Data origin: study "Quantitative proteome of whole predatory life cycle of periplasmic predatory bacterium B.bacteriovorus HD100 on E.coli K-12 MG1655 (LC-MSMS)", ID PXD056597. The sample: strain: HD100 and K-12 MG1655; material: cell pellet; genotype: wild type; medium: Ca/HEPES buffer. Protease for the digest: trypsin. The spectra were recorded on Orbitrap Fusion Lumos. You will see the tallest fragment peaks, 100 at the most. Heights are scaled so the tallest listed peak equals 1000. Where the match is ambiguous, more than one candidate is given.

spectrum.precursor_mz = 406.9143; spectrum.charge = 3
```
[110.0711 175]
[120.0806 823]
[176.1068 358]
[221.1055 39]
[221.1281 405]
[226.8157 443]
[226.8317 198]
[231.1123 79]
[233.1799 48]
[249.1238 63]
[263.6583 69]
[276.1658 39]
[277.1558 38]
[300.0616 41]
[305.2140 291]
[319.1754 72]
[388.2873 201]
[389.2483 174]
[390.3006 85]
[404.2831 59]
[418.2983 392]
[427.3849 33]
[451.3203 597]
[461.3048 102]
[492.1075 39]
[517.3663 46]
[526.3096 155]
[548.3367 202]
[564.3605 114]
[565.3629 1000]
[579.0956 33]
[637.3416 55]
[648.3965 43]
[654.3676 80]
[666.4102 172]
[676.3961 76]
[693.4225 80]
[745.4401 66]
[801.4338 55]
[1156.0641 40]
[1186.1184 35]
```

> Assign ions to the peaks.
Imm-H (110.0711), Imm-F (120.0806), y4 3+ (176.1068), y4 2+ (263.6583), y2 (276.1658), tag ion (305.2140), y5-NH3 2+ (319.1754), y3 (389.2483), a1 (390.3006), b1 (418.2983), y4 (526.3096), b2 (565.3629), y5-NH3 (637.3416), y5 (654.3676), b3-NH3 (676.3961), b3 (693.4225), y6 (801.4338)

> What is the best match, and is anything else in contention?
(+304.21)-IFQHLTR
How sure: 0.99
Lower-ranked matches: none in contention